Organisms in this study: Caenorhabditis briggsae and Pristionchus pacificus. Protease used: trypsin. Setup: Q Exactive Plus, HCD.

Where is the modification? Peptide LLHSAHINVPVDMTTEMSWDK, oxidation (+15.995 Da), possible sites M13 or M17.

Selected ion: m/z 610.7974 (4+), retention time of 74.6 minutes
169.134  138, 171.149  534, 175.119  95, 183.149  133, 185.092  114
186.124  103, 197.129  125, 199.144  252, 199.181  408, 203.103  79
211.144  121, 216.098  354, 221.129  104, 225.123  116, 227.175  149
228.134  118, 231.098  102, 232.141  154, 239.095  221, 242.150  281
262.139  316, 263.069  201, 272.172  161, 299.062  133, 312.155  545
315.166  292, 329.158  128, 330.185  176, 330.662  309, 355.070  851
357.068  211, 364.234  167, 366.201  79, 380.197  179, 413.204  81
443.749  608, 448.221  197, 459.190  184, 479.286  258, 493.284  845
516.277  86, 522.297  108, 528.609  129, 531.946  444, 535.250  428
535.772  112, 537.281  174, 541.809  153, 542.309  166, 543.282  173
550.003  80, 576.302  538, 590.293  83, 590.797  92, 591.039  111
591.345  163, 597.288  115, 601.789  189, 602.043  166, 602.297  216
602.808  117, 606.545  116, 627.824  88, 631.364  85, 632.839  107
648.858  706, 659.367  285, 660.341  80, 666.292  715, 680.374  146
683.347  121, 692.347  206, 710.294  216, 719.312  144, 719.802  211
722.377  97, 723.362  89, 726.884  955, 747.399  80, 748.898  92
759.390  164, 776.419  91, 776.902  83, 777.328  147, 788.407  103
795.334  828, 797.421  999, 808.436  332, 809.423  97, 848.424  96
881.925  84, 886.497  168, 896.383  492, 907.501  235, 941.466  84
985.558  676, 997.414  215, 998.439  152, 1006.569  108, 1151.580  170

M13 carries the modification: LLHSAHINVPVDM(ox)TTEMSWDK. ion(s): y5 at 666.292, y6 at 795.334 and y7 at 896.383 | fits: M13 | does not fit: M17.

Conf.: almost certain
Assigned peaks:
m/z 262.139: y2
m/z 448.221: y3
m/z 535.250: y4
m/z 666.292: y5
m/z 795.334: y6
m/z 896.383: y7
m/z 227.175: b2
m/z 364.234: b3
m/z 522.297: b5
m/z 659.367: b6
m/z 330.185: b6 2+
m/z 886.497: b8
m/z 443.749: b8 2+
m/z 985.558: b9
m/z 493.284: b9 2+
m/z 541.809: b10 2+
m/z 591.345: b11 2+
m/z 648.858: b12 2+
m/z 722.377: b13 2+
m/z 216.098: y3-NH3 2+
m/z 777.328: y6-H2O
m/z 719.312: y12-H2O 2+
m/z 719.802: y12-NH3 2+
m/z 199.181: a2
m/z 631.364: a6
m/z 606.545: precursor-NH3 4+
m/z 312.155: int PVD
m/z 459.190: int PVDM(ox)
m/z 542.309: b10 2+ iso1